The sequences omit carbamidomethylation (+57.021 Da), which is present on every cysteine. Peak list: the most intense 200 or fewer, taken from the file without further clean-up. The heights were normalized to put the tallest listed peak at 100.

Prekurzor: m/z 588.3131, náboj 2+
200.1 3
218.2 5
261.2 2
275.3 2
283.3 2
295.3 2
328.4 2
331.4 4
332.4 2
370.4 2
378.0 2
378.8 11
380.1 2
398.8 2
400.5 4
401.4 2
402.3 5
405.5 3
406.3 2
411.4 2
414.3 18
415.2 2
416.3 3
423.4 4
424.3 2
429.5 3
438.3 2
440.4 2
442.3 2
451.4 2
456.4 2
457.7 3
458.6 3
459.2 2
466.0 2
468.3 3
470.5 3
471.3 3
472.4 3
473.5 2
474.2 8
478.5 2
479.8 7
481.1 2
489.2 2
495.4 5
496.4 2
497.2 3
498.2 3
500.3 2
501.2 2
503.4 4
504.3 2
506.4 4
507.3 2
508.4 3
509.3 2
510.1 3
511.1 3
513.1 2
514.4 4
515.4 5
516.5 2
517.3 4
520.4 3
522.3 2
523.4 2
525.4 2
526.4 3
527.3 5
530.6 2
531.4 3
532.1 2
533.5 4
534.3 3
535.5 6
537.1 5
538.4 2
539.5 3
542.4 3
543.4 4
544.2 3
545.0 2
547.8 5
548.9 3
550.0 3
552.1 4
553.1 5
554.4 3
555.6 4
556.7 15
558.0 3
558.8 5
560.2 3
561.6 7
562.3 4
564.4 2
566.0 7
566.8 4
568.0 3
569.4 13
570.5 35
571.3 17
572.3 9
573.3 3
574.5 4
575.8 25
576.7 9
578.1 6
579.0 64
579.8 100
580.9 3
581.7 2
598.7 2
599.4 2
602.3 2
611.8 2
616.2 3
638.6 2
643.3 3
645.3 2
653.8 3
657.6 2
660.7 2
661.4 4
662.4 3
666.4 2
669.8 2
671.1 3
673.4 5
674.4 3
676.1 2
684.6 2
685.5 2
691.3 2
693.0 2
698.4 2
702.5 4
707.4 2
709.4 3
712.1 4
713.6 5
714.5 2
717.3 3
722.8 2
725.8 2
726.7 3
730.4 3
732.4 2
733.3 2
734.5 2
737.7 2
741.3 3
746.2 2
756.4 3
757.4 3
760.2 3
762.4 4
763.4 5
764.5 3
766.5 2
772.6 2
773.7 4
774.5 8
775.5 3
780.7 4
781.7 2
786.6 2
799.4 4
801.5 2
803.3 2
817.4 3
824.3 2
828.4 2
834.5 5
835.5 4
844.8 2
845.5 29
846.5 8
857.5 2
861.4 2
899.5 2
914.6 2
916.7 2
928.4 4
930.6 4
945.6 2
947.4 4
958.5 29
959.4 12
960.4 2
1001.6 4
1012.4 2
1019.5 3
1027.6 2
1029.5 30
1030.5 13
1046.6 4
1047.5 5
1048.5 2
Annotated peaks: y2 = 218.2; y4 = 402.3; y10 = 1019.5; b4 = 474.2; b6 = 673.4; b8 = 845.5; b9 = 958.5; b10 = 1029.5; b7-H2O^2 = 378.8; b8-H2O^2 = 414.3; prec-H2O^2 = 579.0; b8 iso1 = 846.5; b9 iso1 = 959.4; b10 iso1 = 1030.5
Potential peptides:
#1 RMGEQATALAK [almost certain, 99%]
PTMs: none

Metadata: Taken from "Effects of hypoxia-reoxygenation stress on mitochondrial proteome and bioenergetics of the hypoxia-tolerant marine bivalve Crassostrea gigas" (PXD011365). Derived from Magallana gigas. Recorded for this sample: material: gill mitochondria; extract: phosphoprotein-enriched mitochondrial proteins. Enzyme: trypsin. MS2 resolution: low (0.5 m/z tolerance).